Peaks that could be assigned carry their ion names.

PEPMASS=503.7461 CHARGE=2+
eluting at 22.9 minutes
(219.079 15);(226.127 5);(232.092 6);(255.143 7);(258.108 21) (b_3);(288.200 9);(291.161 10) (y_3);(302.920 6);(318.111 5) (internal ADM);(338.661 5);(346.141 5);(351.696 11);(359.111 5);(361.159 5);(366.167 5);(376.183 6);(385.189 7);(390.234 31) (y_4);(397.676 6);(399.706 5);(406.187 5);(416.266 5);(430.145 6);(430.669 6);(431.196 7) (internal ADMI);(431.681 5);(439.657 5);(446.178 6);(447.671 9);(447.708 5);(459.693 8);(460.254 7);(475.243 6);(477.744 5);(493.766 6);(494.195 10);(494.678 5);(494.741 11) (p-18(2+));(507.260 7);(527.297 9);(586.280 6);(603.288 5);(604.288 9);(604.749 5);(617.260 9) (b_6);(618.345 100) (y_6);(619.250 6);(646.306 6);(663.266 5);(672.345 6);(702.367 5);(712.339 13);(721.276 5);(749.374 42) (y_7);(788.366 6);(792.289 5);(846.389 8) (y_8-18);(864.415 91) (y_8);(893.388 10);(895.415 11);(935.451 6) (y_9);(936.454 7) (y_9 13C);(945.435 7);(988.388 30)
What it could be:
#1 AADMIDVGSK - 99%
Mods: none | Chemical formula: C41H71N11O16S | Monoisotopic mass: 1005.4801 Da | Precursor mass error: -2.4 ppm | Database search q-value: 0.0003 | Protein: MCP-signal associated domain protein (CCNA_00888, A0A0H3C4V2) | Position in protein: 87-96 | Precursor neutral mass: 1005.478 Da | Order taken from the database: I5-D6, G8-K10

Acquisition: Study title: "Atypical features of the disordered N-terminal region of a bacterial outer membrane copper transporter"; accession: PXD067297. Sampled organism(s): Caulobacter vibrioides NA1000. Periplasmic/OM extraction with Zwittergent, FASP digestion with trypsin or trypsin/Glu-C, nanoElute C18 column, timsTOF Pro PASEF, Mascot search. Sample details: strain: NA1000; medium: PYE. The digesting enzyme was trypsin. MS used: timsTOF Pro.